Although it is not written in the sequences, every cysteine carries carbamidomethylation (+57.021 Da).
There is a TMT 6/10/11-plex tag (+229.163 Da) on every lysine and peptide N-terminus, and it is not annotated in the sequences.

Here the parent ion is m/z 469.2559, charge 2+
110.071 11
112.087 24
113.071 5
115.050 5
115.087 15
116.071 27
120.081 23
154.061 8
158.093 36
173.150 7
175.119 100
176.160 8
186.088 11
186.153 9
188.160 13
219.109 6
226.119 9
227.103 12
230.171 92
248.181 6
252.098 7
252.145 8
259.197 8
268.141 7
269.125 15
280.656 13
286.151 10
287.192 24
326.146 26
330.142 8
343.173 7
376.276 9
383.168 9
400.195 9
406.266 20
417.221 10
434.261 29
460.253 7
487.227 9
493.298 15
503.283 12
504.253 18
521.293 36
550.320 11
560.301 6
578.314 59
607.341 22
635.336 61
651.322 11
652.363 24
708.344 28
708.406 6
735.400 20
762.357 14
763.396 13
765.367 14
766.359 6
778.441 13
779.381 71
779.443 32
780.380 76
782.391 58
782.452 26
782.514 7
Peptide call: GFSGGQR, probability 0.99
Modified residues: only the fixed ones; Molecular formula: C37[13C]4H65N12[15N]O12; Precursor error: -0.8 ppm; Share of listed intensity explained: 53%; Residues whose order the peaks leave open: none
Ions assigned:
- y1, 175.119
- y4, 417.221
- y5, 504.253
- y6, 651.322
- b1, 287.192
- b2, 434.261
- b3, 521.293
- b4, 578.314
- b5, 635.336
- b6, 763.396
- y1-NH3, 158.093
- y2-NH3, 286.151
- y3-NH3, 343.173
- y4-NH3, 400.195
- y5-NH3, 487.227
- b3-H2O, 503.283
- b4-H2O, 560.301
- a1, 259.197
- a2, 406.266
- a3, 493.298
- a4, 550.320
- a5, 607.341
- a6, 735.400
- precursor-H2O^2, 460.253
- int(SGGQ), 330.142
- Imm-R-NH3, 112.087
- Imm-F, 120.081
- intact tag, 230.171

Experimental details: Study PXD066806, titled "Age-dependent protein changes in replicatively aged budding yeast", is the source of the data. The origin of the sample is Saccharomyces cerevisiae. The study asks which nuclear proteins change in abundance in the earliest stages of replicative aging in budding yeast. Nuclei from young daughter cells (about 0-2 generations) and moderately aged mother cells (about 6-7 generations) from mini-chemostat aging devices were compared by TMT proteomics, with 5 biological replicates per group multiplexed together. The sample: strain: BY4743 (diploid); material: isolated nuclei. Enzymatic digestion was performed using trypsin. Mass spectrometer used: Q Exactive.